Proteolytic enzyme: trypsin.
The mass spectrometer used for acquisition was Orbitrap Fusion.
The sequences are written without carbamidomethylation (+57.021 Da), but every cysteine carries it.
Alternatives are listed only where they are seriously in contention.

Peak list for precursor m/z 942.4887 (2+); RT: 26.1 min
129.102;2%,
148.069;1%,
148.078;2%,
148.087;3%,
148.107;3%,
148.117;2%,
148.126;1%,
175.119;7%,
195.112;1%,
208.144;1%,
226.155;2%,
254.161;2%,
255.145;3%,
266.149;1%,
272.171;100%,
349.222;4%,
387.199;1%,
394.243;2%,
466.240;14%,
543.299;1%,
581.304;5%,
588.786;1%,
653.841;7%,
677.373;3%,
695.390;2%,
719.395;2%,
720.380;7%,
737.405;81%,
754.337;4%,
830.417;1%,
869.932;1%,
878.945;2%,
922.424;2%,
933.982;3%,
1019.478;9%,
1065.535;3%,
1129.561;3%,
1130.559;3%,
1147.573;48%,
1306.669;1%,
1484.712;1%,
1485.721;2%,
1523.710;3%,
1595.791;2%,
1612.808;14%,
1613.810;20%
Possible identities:
#1 KPPAPAGNGELDPPRDPR [0.90]
Elemental formula: C81H130N26O26
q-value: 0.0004
Identified fragments: 175.119 [y1], 195.112 [int. PP], 208.144 [b2-H2O], 226.155 [b2], 254.161 [y2-H2O], 255.145 [y2-NH3], 266.149 [int. PPA], 272.171 [y2], 387.199 [y3], 394.243 [b4], 466.240 [int. DPPR], 543.299 [y4], 719.395 [y6-H2O], 720.380 [y6-NH3], 737.405 [y6], 869.932 [y17-NH3++], 933.982 [parent-NH3++], 1129.561 [b12-H2O], 1130.559 [b12-H2O iso1], 1147.573 [b12], 1595.791 [b16-NH3], 1612.808 [b16], 1613.810 [b16 iso1]